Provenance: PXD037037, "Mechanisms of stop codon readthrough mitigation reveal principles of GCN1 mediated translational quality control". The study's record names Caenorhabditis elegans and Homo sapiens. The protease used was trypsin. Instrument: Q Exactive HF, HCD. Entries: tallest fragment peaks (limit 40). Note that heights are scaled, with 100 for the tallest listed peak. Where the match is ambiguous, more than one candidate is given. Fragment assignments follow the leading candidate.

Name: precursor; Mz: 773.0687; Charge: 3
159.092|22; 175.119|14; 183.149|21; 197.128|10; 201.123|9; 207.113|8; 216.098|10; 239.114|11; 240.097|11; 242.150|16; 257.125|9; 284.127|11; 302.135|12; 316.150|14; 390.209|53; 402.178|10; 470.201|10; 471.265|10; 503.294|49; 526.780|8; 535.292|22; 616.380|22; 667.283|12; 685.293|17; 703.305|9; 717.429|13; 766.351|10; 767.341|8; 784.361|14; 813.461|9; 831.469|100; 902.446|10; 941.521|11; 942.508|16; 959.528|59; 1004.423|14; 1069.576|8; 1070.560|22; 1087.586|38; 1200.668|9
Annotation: 175.119 y1 +R, 390.209 y4 +GSA, 503.294 y5 +I, 616.380 y6 +I, 717.429 y7 +T, 831.469 y9 +GG, 959.528 y10 +Q, 1087.586 y11 +Q, 1200.668 y12 +I, 302.135 b3 +EAT, 703.305 b6 +WNT, 813.461 y9-H2O, 941.521 y10-H2O, 942.508 y10-NH3, 471.265 y10-H2O^2, 1069.576 y11-H2O, 1070.560 y11-NH3, 535.292 y11-H2O^2, 284.127 b3-H2O, 470.201 b4-H2O, 685.293 b6-H2O, 784.361 b7-H2O, 201.123 internal TV, 216.098 internal NT, 242.150 internal IQ, 257.125 internal QQ, 316.150 internal SDI, 402.178 internal TWN, 159.092 imm. W
Peptide call: EATWNTVSDIIQQGGTIIGSAR
Confidence: high, 99%
PTMs: none; Chemical formula: C99H161N29O35; Precursor mass error: +5.7 ppm; Backbone bonds with an ion: 11 of 21; Source protein: ATP-dependent 6-phosphofructokinase 1 (pfk-1.1, Q9TZL8); Location: 97-118; Protein's organism: Caenorhabditis elegans; Measured neutral mass: 2316.184 Da; Residues whose order the peaks leave open: E1-T3, W4-T6, V7-I10, G19-A21